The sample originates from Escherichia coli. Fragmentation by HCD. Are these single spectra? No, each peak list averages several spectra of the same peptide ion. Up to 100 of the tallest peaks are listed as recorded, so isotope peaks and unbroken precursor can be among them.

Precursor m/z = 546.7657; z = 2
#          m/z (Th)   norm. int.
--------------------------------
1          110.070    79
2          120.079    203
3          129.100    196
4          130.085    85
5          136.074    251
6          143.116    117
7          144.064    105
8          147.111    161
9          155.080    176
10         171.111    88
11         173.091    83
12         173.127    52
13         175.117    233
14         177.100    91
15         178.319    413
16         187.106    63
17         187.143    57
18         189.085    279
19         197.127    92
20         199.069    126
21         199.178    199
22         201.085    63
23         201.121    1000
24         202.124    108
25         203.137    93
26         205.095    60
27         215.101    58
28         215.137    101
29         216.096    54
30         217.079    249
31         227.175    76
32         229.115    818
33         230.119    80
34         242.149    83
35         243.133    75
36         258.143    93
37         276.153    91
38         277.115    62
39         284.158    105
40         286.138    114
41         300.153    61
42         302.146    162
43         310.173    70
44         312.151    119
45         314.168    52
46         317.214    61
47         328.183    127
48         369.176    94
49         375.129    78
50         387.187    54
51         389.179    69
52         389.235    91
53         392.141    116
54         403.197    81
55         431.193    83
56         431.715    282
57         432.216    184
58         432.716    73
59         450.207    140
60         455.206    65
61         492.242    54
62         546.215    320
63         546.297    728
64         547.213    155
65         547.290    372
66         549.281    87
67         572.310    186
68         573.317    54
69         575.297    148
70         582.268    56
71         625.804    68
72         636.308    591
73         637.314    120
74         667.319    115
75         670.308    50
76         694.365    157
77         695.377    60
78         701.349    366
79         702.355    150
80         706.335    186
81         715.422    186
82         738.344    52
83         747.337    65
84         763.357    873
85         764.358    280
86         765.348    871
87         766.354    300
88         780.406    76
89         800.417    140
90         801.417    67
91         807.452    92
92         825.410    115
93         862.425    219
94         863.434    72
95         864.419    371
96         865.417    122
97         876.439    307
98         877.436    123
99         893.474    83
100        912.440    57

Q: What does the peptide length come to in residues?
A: Residue count: 10.

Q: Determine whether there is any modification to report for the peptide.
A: No modification to report.

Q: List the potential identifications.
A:
  DTLGMADIEK	0.99

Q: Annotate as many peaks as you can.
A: y_1-H2O at 129.100; y_1-NH3 at 130.085; y_1 at 147.111; a_2 at 189.085; b_2-H2O at 199.069; b_2 at 217.079; y_2-H2O at 258.143; y_2 at 276.153; internal-ADI at 300.153; internal-LGM at 302.146; b_3-H2O at 312.151; b_4-H2O at 369.176; internal-GMAD at 375.129; b_4 at 387.187; y_3 at 389.235; internal-TLGM at 403.197; internal-MADI at 431.193; y_5 at 575.297; y_6 at 706.335; y_7 at 763.357; y_7 isotope at 764.358; y_8 at 876.439; y_8 isotope at 877.436